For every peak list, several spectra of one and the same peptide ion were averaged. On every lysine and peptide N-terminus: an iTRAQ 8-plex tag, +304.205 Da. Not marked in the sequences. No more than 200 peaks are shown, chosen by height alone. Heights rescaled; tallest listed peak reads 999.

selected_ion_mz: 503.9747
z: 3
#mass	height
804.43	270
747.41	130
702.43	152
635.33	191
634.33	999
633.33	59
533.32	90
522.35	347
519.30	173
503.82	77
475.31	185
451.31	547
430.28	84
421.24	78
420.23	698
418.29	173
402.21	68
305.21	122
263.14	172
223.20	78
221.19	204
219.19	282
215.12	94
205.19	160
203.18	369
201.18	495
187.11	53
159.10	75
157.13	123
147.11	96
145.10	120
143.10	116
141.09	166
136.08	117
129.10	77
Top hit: DVDIGALAK (99%)
PTMs: only the fixed ones | Matched intensity: 50% | Bond coverage: 7 of 8 | Protein match: Cell division control protein 48 homolog A (CDC48A, P54609) | Order taken from the database: A6-L7
Peak annotations:
305.21: cleaved tag
420.23: b1
421.24: b1 iso1
430.28: y6-17^2+
451.31: y1
519.30: b2
522.35: y2
634.33: b3
635.33: b3 iso1
747.41: b4
804.43: b5

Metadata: Material from Arabidopsis thaliana was analysed. Fragment ions were generated by HCD.